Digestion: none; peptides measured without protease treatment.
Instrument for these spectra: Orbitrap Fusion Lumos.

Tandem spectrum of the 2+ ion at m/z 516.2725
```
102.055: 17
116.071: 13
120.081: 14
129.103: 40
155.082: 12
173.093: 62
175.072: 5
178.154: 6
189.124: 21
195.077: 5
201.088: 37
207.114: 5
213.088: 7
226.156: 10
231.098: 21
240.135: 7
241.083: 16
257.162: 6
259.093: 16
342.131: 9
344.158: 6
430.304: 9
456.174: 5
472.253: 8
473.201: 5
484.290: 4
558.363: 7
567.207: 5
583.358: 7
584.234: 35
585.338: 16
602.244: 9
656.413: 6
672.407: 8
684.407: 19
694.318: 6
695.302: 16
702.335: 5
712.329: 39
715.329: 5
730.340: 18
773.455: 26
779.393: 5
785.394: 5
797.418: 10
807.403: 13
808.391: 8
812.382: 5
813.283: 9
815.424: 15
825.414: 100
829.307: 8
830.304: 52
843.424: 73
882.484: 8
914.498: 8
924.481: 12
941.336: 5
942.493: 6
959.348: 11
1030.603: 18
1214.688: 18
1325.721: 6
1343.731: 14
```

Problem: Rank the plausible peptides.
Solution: EETNQKLVA
Est. probability: 99%

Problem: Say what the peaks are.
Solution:
102.055,a1
189.124,y2
231.098,a2
241.083,b2-18
257.162,internal-QK
259.093,b2
342.131,b3-18
344.158,internal-TNQ
430.304,y4
456.174,b4-18
472.253,internal-TNQK
473.201,internal-ETNQ
484.290,internal-NQKL
558.363,y5
584.234,b5-18
602.244,b5
672.407,y6
712.329,b6-18
730.340,b6
773.455,y7
815.424,a7
825.414,b7-18
843.424,b7
914.498,a8
924.481,b8-18
942.493,b8